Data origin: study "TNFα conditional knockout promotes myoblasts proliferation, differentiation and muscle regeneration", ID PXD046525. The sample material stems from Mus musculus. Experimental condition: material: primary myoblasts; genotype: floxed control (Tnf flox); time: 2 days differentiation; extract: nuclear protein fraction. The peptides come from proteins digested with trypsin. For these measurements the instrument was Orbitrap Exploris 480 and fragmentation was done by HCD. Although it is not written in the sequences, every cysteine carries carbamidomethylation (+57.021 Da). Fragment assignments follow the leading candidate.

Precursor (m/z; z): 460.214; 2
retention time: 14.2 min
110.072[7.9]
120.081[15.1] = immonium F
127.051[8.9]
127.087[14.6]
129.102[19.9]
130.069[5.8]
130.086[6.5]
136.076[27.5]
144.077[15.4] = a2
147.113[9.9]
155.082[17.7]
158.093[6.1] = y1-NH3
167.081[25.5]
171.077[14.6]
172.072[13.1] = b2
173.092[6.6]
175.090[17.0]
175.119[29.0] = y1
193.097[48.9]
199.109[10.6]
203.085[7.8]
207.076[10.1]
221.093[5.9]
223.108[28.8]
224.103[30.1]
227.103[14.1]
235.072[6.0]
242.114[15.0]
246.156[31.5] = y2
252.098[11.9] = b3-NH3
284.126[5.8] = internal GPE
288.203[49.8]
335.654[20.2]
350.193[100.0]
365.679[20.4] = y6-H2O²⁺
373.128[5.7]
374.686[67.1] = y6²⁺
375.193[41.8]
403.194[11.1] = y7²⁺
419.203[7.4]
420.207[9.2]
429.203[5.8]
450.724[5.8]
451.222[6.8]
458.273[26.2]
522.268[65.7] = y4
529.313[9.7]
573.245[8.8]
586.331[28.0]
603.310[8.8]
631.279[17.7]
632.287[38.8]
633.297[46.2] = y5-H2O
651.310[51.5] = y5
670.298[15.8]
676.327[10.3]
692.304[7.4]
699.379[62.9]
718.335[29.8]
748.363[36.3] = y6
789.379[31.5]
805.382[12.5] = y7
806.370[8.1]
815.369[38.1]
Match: NGPEFEAR
Match probability: 90%
PTMs: none | Molecular formula: C39H58N12O14 | Share of listed intensity explained: 32%